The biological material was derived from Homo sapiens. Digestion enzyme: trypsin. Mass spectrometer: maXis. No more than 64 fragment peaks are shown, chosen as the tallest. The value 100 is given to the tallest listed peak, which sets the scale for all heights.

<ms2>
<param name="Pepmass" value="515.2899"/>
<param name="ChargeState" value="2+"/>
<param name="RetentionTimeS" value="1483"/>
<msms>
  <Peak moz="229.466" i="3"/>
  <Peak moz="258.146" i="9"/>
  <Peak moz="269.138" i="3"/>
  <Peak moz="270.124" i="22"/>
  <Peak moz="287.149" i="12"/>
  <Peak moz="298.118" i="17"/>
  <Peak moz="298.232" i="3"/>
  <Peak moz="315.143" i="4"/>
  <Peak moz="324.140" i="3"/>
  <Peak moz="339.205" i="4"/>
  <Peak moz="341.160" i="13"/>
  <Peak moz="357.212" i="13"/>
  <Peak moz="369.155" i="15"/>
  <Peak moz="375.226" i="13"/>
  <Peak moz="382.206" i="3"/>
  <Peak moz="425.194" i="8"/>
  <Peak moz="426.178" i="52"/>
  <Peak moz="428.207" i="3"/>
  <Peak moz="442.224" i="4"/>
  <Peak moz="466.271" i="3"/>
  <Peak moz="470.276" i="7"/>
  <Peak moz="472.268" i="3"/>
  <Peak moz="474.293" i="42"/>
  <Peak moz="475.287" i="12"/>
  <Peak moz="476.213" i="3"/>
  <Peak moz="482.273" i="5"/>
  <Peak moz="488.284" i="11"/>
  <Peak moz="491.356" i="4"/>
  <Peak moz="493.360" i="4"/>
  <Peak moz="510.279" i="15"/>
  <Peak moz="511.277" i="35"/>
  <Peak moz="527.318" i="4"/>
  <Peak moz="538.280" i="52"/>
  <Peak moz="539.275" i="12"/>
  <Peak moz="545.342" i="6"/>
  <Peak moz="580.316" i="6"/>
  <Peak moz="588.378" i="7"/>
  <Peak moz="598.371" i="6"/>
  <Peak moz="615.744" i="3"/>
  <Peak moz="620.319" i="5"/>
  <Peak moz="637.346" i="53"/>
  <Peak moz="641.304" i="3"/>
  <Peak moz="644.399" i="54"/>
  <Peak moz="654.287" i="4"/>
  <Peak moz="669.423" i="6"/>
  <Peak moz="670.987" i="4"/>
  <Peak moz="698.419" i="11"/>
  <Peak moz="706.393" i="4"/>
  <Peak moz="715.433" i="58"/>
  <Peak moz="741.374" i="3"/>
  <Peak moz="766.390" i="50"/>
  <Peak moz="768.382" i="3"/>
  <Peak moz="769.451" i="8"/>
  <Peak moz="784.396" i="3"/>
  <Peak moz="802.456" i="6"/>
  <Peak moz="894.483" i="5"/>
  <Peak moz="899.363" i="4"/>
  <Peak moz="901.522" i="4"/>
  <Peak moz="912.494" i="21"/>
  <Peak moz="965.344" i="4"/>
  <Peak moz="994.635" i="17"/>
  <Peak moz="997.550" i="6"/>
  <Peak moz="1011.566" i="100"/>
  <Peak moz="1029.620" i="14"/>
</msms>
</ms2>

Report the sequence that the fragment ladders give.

The precursor's neutral mass is 1028.565 Da, given m/z 515.2899 and charge 2+.

y series, read from the C-terminus, starting from water plus a proton (19.018):
y? 375.226: +356.208 = a stretch that the mass alone does not identify
y? 474.293: +99.067 = V
y? 644.399: +170.106 = possibly A + V, or G + L/I
y? 715.433: +71.034 = A
y? 901.522: +186.089 = W
Spacing between the final y ion and MH+: 128.05 = Q

The b ions, taken from the N-terminus, build up from a proton (1.007):
b2 315.143: +314.136 = possibly Q + W
b? 784.396: +469.253 = a stretch that the mass alone does not identify
b? 912.494: +128.098 = K
What remains between the final b ion and the whole peptide (MH+, less water)? 99.07 = V

From b 784.396, y 375.226 and the neutral mass: 129.04 = E

The steps fix QWA<gap 170.106>VEKV, where a mass stands for residues that they leave open.

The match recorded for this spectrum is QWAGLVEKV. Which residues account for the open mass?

- GL: calculated 170.106, observed 170.106
The whole peptide comes to 1028.565 Da, against 1028.565 measured.

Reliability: 99%
Fragment annotation:
* 715.433 = y7
* 644.399 = y6
* 637.346 = b6-18
* 538.280 = b5-18
* 426.178 = b4-17
* 766.390 = b7-18
* 474.293 = y4
* 912.494 = b8
* 298.118 = b2-17
* 369.155 = b3-17
* 357.212 = y3-18
* 375.226 = y3
* 287.149 = a2
* 698.419 = y7-17
* 258.146 = internal EK
* 425.194 = b4-18
* 894.483 = b8-18
* 315.143 = b2
* 901.522 = y8
* 784.396 = b7